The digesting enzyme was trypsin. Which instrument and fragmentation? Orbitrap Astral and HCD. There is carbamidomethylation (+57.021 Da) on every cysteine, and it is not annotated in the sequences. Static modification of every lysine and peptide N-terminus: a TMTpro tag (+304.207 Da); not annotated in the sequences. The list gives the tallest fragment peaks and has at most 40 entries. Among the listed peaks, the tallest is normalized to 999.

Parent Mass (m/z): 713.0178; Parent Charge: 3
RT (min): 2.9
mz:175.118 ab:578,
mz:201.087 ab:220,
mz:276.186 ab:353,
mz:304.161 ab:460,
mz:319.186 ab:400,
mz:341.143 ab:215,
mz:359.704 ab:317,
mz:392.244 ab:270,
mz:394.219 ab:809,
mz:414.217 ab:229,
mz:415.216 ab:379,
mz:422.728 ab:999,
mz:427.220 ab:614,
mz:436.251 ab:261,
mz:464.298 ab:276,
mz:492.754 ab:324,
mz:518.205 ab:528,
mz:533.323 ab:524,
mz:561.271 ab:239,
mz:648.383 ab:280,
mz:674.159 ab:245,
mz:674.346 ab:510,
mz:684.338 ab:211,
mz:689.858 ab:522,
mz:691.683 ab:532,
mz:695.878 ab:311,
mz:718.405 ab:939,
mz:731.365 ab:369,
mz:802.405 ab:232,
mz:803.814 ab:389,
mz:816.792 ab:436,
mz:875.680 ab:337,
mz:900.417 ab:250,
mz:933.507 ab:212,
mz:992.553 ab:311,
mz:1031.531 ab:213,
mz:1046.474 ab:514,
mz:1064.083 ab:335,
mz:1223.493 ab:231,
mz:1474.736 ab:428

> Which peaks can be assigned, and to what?
175.118: y1+, 304.161: y2+, 533.323: b2+, 718.405: b4+, 731.365: y6+, 802.405: y7+, 1046.474: y9+

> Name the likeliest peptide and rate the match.
  LDQGSGASAEDAAVQEER, probability 99%

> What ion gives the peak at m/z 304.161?
m/z 304.161: y2+, the last 2 residues (ER), charge 1+.

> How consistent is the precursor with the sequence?
The theoretical value, m/z 713.0158, yields a relative error of +2.8 ppm.